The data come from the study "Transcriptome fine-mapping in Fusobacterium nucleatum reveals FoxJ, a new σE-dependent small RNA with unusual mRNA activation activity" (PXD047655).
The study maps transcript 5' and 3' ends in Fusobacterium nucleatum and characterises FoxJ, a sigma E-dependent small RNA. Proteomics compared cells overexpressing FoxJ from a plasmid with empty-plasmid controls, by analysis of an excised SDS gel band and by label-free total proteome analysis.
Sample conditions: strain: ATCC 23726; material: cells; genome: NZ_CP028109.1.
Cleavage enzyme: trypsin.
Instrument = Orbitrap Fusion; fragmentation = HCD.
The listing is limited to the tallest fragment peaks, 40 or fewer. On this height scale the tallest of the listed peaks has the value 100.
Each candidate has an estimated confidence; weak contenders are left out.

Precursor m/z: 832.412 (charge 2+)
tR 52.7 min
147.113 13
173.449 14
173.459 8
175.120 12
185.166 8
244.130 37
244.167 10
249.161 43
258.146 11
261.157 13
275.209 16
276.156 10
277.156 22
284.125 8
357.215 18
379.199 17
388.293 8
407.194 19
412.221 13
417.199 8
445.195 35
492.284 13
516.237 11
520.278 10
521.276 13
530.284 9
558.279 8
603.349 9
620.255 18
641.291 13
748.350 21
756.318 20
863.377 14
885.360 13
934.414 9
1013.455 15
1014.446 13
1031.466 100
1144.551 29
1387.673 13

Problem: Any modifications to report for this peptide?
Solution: No, there is none to report.

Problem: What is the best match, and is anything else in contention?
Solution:
  IYSGVLPADKNDDEK, probability 0.99

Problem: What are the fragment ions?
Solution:
  147.113 y1
  244.130 internal DK
  249.161 a2
  258.146 y2-H2O
  276.156 y2
  277.156 b2
  284.125 internal PAD
  357.215 internal SGVL
  407.194 internal YSGV
  412.221 internal PADK
  492.284 a5
  516.237 y9(2+)
  520.278 b5
  620.255 y5
  641.291 internal PADKND
  748.350 y6
  863.377 y7
  934.414 y8
  1013.455 y9-H2O
  1014.446 y9-NH3
  1031.466 y9
  1144.551 y10
  1387.673 y13

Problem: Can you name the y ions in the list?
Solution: y1, y2, y5, y6, y7, y8, y9, y10 and y13.

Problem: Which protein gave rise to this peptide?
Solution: Elongation factor G (fusA, D5REM4), residues 405 to 419.